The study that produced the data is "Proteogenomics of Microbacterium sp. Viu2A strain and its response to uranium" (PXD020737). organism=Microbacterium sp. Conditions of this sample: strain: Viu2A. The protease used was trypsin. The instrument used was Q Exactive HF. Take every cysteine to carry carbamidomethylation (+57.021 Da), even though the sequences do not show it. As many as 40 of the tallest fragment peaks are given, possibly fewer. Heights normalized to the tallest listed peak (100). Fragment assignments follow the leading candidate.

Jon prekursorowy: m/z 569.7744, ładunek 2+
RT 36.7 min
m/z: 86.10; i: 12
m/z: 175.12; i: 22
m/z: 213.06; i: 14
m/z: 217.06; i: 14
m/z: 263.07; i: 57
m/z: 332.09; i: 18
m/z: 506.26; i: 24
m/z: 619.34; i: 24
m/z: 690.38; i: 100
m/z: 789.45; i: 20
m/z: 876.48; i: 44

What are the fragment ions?
690.38 y6, 263.07 b2, 876.48 y8, 619.34 y5, 506.26 y4, 175.12 y1, 789.45 y7, 332.09 b3-H2O, 86.10 immonium L/I

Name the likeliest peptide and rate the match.
M(ox)DSVALTTER [99%]

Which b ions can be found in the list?
b2.

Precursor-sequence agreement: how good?
The m/z should be 569.7741 in theory, so the error is +0.6 ppm.

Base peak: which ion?
Ion y6 is the peak at m/z 690.38: the last 6 residues (ALTTER), charge 1+.